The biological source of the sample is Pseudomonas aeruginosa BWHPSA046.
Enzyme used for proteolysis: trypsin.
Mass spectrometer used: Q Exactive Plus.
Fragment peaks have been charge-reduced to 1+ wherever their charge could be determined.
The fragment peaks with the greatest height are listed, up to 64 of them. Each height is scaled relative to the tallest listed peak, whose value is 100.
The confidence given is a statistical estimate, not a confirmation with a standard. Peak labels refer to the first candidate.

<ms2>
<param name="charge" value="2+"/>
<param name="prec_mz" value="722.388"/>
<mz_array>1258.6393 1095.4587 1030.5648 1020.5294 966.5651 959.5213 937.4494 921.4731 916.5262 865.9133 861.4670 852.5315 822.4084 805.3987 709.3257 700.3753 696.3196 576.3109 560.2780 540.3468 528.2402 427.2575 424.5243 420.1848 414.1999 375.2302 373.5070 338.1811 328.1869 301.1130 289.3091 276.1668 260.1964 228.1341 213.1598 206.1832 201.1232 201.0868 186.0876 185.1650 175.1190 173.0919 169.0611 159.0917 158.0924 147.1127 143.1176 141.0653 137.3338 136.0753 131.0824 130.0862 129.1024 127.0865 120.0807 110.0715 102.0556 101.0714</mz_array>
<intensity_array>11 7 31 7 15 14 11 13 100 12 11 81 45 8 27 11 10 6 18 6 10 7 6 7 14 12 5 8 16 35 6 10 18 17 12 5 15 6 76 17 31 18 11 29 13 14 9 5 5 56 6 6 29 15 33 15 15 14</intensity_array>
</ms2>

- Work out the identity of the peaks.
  {"y1 +R": 175.1190, "y2 +T": 276.1668, "y3 +V": 375.2302, "y8": 916.5262, "y9 +N": 1030.5648, "b2 +NA": 186.0876, "b3 +D": 301.1130, "b4 +L": 414.1999, "b5 +N": 528.2402, "y8-CH4SO": 852.5315, "y9-CH4SO": 966.5651, "b2-NH3": 169.0611, "a2": 158.0924}

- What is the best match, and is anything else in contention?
  NADLNPVM(+15.99)VVVTR (prob. 99%)

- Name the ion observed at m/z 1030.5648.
  What appears at m/z 1030.5648 is y9, namely the last 9 residues (NPVMVVVTR), charge 1+.

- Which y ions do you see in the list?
  y1, y2, y3, y8 and y9.